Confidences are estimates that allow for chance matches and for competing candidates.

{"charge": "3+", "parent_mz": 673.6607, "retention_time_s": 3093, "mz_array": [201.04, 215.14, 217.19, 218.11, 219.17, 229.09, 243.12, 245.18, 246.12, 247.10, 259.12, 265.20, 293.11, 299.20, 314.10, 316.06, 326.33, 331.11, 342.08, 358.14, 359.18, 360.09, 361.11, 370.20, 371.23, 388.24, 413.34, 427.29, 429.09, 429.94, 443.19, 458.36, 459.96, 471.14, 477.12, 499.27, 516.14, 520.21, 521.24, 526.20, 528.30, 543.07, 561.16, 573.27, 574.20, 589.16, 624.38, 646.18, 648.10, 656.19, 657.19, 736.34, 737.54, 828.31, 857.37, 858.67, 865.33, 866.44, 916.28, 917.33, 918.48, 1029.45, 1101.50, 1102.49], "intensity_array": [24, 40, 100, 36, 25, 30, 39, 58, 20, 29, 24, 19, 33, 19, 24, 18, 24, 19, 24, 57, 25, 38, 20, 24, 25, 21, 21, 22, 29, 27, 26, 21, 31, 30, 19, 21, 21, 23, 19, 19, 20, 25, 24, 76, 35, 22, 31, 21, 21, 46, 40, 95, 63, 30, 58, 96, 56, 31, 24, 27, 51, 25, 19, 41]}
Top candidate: LEDILDEYYEYGQQIK [confident]
Modifications: none
Theoretical neutral mass: 2017.9521 Da
Intensity explained: 28%
Bond coverage: 9 of 15
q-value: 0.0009
Source protein: Adenylosuccinate synthetase (purA, P29726)
Position in protein: 182-197
Species: Bacillus subtilis
Order not shown by the fragments: L1-E2, L5-E7, Q14-K16
Fragment matches: 388.24 = y3, 516.14 = y4, 573.27 = y5, 736.34 = y6, 865.33 = y7, 243.12 = b2, 358.14 = b3, 471.14 = b4, 828.31 = b7, 370.20 = y3-H2O, 499.27 = y4-NH3, 215.14 = a2, 443.19 = a4, 574.20 = y5 iso1, 866.44 = y7 iso1

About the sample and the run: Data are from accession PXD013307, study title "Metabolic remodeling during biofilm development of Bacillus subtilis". The sample is from Bacillus subtilis subsp. subtilis NCIB 3610 = ATCC 6051 = DSM 10. Recorded for this sample: strain: NCIB 3610; material: pellicle biofilm cells; time: 28 h. The peptides result from digestion with trypsin. How were the ions fragmented? By HCD. Low-resolution MS/MS; allow 0.5 m/z on fragment masses.